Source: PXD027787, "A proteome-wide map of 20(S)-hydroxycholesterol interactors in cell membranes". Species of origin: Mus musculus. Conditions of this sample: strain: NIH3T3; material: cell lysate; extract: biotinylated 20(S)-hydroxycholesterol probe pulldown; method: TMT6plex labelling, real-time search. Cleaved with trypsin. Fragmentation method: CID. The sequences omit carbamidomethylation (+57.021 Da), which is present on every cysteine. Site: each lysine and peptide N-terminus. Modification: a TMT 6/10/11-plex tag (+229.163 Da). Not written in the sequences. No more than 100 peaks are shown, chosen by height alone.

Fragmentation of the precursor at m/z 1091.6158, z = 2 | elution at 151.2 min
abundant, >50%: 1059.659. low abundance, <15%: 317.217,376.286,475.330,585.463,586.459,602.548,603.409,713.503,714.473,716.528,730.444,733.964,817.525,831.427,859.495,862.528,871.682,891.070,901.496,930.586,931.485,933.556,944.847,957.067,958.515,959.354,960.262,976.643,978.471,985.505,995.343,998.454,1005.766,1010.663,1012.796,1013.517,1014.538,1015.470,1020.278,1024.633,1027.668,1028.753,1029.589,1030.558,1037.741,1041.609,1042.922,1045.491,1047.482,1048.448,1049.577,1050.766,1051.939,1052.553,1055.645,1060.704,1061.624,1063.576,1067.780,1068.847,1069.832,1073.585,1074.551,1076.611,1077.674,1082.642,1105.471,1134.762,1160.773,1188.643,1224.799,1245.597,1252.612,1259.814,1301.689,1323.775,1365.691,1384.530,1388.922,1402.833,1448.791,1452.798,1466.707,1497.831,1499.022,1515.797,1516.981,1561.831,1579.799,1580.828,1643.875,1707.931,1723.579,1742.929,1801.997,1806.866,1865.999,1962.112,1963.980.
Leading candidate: SPTSQEVM(ox)FLTIQVK
Chance of being right: 99%
PTMs: oxidation on M8 | Mass error: +2.3 ppm | Intensity explained: 65% | Backbone bonds with an ion: 12 of 14 | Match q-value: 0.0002 | Source protein: Alpha-2-macroglobulin (A2M, Q7SIH1) | Residues: 94-108 | Organism: Bos taurus | Order taken from the database: P2-S4
Peak assignments: y7-H2O = 1059.659, b7 = 958.515, y3 = 603.409, y6 = 930.586, y5 = 817.525, b10 = 1365.691, y1 = 376.286, b12-H2O = 1561.831, y14-CH4SO = 1801.997, b14-CH4SO = 1742.929, precursor-H2O(2+) = 1082.642, y7 = 1077.674, y14 = 1865.999, y9 = 1323.775, b14 = 1806.866, b10-CH4SO = 1301.689, b13 = 1707.931, b11 = 1466.707, b12 = 1579.799, b9 = 1252.612, y10 = 1452.798, y2 = 475.330, y11 = 1580.828, b12-CH4SO = 1515.797, b13-CH4SO = 1643.875